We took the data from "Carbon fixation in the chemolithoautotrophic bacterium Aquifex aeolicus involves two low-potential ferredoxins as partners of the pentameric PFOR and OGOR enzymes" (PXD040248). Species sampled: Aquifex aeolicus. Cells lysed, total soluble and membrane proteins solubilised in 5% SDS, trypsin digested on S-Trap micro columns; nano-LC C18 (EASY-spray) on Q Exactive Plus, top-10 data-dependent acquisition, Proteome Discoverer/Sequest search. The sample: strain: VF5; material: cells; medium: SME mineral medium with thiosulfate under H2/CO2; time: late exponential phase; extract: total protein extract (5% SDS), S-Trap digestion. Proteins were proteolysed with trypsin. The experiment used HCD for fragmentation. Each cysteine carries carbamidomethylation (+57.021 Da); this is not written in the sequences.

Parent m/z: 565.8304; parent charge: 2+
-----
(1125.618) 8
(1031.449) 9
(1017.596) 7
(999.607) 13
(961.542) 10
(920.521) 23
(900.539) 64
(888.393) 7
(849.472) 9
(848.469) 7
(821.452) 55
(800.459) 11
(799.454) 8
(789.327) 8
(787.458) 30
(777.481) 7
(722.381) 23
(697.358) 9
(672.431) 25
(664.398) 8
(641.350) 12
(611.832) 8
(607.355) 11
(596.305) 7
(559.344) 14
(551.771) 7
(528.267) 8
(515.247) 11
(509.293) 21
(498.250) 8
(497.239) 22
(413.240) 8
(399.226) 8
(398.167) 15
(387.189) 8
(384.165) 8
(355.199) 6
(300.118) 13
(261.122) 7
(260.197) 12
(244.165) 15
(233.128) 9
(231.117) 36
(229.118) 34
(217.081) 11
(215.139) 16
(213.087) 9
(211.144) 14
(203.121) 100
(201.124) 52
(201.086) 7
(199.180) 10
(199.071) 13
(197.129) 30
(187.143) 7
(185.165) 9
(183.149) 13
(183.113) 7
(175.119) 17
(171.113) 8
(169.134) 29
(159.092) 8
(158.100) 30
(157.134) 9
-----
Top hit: IPVVDALFTR, 99%
Modifications: none
Theoretical neutral mass: 1129.6495 Da
Mass error: -2.9 ppm
Matched intensity: 17%
Backbone bonds with an ion: 6 of 9
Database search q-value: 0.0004
Species: Aquifex aeolicus
Order taken from the database: A6-T9
Fragment assignments: 175.119 is y(1) | 183.149 is a(2) | 211.144 is b(2) | 509.293 is y(9)²⁺ | 607.355 is y(5) | 722.381 is y(6) | 821.452 is y(7) | 920.521 is y(8)